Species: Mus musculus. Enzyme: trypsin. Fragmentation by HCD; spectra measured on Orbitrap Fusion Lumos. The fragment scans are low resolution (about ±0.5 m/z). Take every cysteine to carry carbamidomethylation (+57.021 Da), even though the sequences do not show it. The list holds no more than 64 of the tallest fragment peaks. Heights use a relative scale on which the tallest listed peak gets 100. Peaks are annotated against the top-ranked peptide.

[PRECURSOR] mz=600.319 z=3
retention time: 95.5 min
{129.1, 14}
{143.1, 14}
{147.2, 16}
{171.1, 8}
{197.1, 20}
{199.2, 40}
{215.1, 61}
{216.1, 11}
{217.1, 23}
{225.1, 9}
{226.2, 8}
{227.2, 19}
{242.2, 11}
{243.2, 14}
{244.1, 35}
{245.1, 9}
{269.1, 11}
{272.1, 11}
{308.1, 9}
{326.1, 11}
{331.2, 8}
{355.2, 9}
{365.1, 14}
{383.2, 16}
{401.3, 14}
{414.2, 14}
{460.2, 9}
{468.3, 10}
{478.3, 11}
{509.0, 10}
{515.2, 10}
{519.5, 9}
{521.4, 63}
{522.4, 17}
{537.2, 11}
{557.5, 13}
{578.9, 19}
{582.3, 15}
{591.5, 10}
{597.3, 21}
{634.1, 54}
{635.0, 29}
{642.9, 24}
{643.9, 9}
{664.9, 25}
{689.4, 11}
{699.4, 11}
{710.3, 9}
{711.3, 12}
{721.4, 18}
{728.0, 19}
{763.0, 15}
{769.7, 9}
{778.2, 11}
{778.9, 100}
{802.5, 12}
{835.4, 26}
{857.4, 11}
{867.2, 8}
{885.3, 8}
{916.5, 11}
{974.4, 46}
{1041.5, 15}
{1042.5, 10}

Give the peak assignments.
y1 = 147.2 | y2 = 244.1 | y3 = 331.2 | y5 = 557.5 | b8²⁺ = 521.4 | y1-H2O = 129.1

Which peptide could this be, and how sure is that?
ARMIYEDYISILSPK 90% or EITGIQDPSFLHEALK at M+1 5%
More than one sequence is compatible with the scan.

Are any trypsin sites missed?
The chain stayed uncut after R2, which makes 1.